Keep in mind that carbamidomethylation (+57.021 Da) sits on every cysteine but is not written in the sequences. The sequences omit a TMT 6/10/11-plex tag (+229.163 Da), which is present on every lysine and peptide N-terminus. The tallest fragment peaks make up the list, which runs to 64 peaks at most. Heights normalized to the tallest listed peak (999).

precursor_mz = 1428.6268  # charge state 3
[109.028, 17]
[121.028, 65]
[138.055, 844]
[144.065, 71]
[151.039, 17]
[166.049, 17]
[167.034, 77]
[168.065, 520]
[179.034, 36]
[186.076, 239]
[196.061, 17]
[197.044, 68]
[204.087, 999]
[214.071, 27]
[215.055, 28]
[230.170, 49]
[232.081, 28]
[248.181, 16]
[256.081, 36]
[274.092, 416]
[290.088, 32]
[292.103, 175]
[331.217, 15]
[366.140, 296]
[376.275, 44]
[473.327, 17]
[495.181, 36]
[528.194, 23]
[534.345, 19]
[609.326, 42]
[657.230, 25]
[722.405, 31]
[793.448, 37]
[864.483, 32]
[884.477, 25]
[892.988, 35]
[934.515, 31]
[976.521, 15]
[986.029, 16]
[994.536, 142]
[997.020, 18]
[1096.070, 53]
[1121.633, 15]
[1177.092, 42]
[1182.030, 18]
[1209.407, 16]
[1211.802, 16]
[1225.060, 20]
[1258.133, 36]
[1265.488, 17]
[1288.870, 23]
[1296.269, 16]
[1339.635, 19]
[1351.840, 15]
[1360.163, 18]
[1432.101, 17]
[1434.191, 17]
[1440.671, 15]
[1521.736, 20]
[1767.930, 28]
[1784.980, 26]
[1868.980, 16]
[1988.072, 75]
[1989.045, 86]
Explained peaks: 204.087 HexNAc, 138.055 HexNAc fragment, 168.065 HexNAc-2H2O, 366.140 HexHexNAc, 186.076 HexNAc-H2O, 994.536 Y1^2+, 144.065 HexNAc fragment, 1096.070 Y2^2+, 230.170 whole tag, 376.275 y1, 1177.092 Y3^2+, 609.326 b3, 793.448 b5, 1258.133 Y4^2+, 892.988 Y0^2+, 864.483 b6, 722.405 b4, 1784.980 Y0, 528.194 Hex2HexNAc, 534.345 y3, 331.217 b1
Hits: {"TFMLAASWNGTK plus an N-glycan near 2499 Da; its composition is open": "90%"}
Neutral mass: 4282.859 Da

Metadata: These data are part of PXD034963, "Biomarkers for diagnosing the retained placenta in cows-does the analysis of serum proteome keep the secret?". The sample was taken from Bos taurus. Recorded for this sample: material: serum; time: 12-24 h after calving; mixed groups: retained placenta and physiologic puerperium samples plus pooled internal standard. Peptides were produced with trypsin as the protease. The instrument used was Q Exactive.